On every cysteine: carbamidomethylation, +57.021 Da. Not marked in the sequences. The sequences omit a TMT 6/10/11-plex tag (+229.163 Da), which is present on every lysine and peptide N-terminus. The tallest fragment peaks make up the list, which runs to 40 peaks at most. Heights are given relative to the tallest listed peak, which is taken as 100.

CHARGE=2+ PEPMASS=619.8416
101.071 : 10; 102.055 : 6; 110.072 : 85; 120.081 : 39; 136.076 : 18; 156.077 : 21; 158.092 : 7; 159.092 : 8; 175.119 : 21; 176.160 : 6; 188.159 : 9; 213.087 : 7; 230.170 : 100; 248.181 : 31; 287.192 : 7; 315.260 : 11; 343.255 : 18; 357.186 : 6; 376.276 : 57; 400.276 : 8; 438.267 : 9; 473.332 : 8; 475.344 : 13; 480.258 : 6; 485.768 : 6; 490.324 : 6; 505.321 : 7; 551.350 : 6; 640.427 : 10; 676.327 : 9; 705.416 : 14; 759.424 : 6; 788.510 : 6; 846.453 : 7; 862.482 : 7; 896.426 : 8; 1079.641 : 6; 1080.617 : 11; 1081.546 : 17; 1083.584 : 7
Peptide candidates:
#1 IWTESAFR 65%
Precursor neutral mass: 1237.669 Da
Explained peaks:
230.170: whole tag
120.081: Imm-F
175.119: y1
343.255: b1
315.260: a1
896.426: y7
159.092: Imm-W
846.453: b5
158.092: y1-NH3
480.258: y4
102.055: Imm-E
759.424: b4

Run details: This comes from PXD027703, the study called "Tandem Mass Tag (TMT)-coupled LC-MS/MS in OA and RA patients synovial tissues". Sample origin: Homo sapiens. Sample details: run type: fraction series; material: synovial tissue; mixed groups: rheumatoid arthritis pools and osteoarthritis pools; extract: high pH reversed-phase peptide fraction. Protein cleavage by trypsin. Instrument: Q Exactive (fragmentation by HCD).